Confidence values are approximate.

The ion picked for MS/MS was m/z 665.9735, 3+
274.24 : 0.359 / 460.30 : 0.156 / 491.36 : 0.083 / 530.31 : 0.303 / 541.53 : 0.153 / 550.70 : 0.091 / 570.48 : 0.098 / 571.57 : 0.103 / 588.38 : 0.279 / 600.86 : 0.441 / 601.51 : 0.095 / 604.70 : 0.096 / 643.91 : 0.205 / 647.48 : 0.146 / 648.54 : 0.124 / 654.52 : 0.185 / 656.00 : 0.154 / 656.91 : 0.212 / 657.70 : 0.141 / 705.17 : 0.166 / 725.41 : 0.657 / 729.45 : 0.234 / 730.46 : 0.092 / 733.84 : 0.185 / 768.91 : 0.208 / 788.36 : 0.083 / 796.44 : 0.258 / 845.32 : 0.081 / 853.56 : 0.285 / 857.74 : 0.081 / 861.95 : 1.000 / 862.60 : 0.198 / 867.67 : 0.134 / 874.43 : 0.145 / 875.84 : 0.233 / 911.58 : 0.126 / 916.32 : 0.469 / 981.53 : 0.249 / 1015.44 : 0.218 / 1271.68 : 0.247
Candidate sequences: {"REEDEEGAVNAAHQGEVR": "near certain, 99%"}
PTMs: none
Mass error: -2.8 ppm
Explained intensity: 65%
Backbone bonds with an ion: 10 of 17
Protein match: Versican core protein (Vcan, E9PYH0)
Neutral mass: 1994.899 Da
Residues the ladder does not order: R1-D4, N10-A11, G15-E16, V17-R18
Fragment ions: 274.24 -> y2, 460.30 -> y4, 491.36 -> y9(2+), 530.31 -> b4, 588.38 -> y5, 600.86 -> b11(2+), 604.70 -> y12(2+), 705.17 -> b13(2+), 725.41 -> y6, 733.84 -> y14(2+), 768.91 -> b14(2+), 788.36 -> b6, 796.44 -> y7, 845.32 -> b7, 861.95 -> b16(2+), 911.58 -> b17(2+) or y17-H2O(2+), 916.32 -> b8, 981.53 -> y9, 1015.44 -> b9, 1271.68 -> b12

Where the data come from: The origin of the sample is Mus musculus. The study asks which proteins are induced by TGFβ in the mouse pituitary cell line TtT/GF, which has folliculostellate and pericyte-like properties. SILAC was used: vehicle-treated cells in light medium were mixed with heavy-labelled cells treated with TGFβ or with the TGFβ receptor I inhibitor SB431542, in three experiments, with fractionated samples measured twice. Conditions of this sample: strain: TtT/GF; material: cultured cells; silac mix: vehicle (light) and TGFβ (heavy); fraction: fraction 3. Digestion: trypsin. Instrument | LTQ Orbitrap. Fragment m/z values are accurate only to about 0.5.